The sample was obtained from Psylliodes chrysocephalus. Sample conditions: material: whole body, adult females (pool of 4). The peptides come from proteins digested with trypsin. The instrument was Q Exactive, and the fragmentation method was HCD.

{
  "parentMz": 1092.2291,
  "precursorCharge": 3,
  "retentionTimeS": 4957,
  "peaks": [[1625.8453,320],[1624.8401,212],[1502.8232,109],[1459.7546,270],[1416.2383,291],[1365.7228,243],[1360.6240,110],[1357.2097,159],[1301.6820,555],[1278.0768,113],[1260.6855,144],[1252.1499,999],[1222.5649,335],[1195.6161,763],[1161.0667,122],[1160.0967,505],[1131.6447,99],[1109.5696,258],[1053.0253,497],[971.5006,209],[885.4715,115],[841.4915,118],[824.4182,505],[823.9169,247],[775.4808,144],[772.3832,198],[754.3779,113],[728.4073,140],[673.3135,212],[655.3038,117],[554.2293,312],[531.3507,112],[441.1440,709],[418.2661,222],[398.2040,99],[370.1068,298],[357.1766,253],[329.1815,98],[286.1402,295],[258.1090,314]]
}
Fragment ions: [(418.2661, "y4"), (531.3507, "y5"), (775.4808, "y7"), (1131.6447, "y10"), (1260.6855, "y11"), (1502.8232, "y13"), (1053.0253, "y19 2+"), (1109.5696, "y20 2+"), (1160.0967, "y21 2+"), (1195.6161, "y22 2+"), (1252.1499, "y23 2+"), (1301.6820, "y24 2+"), (1365.7228, "y25 2+"), (1416.2383, "y26 2+"), (1459.7546, "y27 2+"), (286.1402, "b3"), (357.1766, "b4"), (673.3135, "b7"), (772.3832, "b8"), (885.4715, "b9"), (1357.2097, "y25-NH3 2+"), (655.3038, "b7-H2O"), (754.3779, "b8-H2O"), (329.1815, "a4"), (258.1090, "internal GEA")]
Interpretation: VGEASTQVLATIGEDTAENKELQDMLLSLAK
P(correct): 99%
PTMs: none
Error: +0.1 ppm
Cleavages seen: 16 of 30
Protein match: Talin-2 (PSYICH_LOCUS14856, A0A9P0D632)
Taxon: Psylliodes chrysocephalus
Precursor neutral mass: 3273.665 Da
Order taken from the database: V1-E3, G13-E18, N19-K20, L22-D24, M25-L26, S28-K31